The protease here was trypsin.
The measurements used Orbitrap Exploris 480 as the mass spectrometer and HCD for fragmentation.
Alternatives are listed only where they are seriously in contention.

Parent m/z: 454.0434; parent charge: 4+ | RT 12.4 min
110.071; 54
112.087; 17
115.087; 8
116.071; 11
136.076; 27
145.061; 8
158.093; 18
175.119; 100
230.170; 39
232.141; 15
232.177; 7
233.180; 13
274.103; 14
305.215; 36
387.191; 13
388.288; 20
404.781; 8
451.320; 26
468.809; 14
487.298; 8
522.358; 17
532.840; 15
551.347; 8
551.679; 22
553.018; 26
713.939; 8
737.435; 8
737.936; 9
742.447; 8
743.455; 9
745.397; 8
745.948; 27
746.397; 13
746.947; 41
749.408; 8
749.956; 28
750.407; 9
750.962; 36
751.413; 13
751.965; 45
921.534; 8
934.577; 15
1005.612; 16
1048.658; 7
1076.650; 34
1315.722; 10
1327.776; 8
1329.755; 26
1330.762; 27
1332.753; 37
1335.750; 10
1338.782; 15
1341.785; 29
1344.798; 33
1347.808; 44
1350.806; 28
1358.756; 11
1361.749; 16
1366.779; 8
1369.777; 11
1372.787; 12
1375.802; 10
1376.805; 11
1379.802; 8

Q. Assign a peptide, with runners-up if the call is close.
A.
* [TMTpro]-K[TMTpro]AAGAGAAK[TMTpro]R - secure

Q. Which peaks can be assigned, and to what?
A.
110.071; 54 ?
112.087; 17 imm(R-NH3)
115.087; 8 ?
116.071; 11 ?
136.076; 27 ?
145.061; 8 ?
158.093; 18 y1-NH3
175.119; 100 y1
230.170; 39 ?
232.141; 15 ?
232.177; 7 ?
233.180; 13 ?
274.103; 14 ?
305.215; 36 intact tag
387.191; 13 ?
388.288; 20 ?
404.781; 8 b2++
451.320; 26 ?
468.809; 14 b4++
487.298; 8 ?
522.358; 17 ?
532.840; 15 b6++
551.347; 8 ?
551.679; 22 ?
553.018; 26 ?
713.939; 8 ?
737.435; 8 ?
737.936; 9 ?
742.447; 8 ?
743.455; 9 ?
745.397; 8 ?
745.948; 27 ?
746.397; 13 ?
746.947; 41 ?
749.408; 8 ?
749.956; 28 ?
750.407; 9 ?
750.962; 36 ?
751.413; 13 ?
751.965; 45 ?
921.534; 8 ?
934.577; 15 y7
1005.612; 16 y8
1048.658; 7 ?
1076.650; 34 y9
1315.722; 10 ?
1327.776; 8 ?
1329.755; 26 ?
1330.762; 27 ?
1332.753; 37 ?
1335.750; 10 ?
1338.782; 15 ?
1341.785; 29 ?
1344.798; 33 ?
1347.808; 44 ?
1350.806; 28 ?
1358.756; 11 ?
1361.749; 16 ?
1366.779; 8 ?
1369.777; 11 ?
1372.787; 12 ?
1375.802; 10 ?
1376.805; 11 ?
1379.802; 8 ?

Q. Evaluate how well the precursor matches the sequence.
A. The error is -3.9 ppm, given a calculated m/z of 454.0452.

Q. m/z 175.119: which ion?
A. m/z 175.119 is identified as y1, representing the last residue (R), charge 1+.